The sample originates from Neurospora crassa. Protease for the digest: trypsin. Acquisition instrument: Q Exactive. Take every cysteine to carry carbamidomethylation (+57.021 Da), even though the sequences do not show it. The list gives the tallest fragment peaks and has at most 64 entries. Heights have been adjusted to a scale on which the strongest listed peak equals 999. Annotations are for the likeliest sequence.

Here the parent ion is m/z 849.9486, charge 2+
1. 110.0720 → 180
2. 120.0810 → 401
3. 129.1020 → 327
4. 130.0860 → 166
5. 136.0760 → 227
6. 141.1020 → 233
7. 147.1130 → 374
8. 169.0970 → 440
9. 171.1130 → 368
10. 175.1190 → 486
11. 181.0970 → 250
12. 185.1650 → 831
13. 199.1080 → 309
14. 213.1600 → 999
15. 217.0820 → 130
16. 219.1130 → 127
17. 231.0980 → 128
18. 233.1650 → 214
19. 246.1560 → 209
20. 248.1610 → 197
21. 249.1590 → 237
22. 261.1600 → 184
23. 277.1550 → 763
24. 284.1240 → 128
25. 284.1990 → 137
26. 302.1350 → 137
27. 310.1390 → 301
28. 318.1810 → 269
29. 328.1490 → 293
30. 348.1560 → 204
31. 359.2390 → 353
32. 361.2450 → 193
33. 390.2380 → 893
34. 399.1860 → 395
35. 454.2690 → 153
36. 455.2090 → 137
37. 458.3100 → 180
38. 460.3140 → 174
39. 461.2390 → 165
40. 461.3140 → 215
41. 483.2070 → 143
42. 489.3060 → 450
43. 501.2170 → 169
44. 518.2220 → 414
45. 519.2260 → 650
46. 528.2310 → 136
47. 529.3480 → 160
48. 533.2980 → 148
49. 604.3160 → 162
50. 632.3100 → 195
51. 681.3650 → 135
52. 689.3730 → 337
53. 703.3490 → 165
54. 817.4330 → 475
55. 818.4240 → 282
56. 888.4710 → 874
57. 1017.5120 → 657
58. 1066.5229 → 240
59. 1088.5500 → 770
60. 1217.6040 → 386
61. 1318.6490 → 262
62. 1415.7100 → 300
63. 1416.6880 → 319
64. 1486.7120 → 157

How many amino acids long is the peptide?
It contains 16 residues.

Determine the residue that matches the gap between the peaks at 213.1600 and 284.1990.
A difference of 71.0390 is observed; it matches alanine (A), residue mass 71.0371.

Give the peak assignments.
- 213.1600: b2
- 888.4710: y8
- 185.1650: a2
- 1088.5500: y10
- 1017.5120: y9
- 175.1190: y1
- 817.4330: y7
- 399.1860: APTE internal
- 1217.6040: y11
- 359.2390: y3
- 689.3730: y6
- 310.1390: PTE-H2O internal
- 1415.7100: y13
- 328.1490: PTE internal
- 1318.6490: y12
- 246.1560: y2
- 458.3100: y4
- 529.3480: y5
- 1486.7120: y14
- 302.1350: TEA internal
- 284.1990: b3
- 528.2310: PTEAE internal
- 284.1240: TEA-H2O internal

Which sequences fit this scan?
IVAPTEAEAQCAVLAR (prob. 99%)

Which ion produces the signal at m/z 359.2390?
The signal at m/z 359.2390 corresponds to y3, namely the last 3 residues (LAR), charge 1+.

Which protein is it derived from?
Flap endonuclease 1 (dnr-8, A7UW97), residues 153 to 168.

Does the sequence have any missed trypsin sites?
Zero.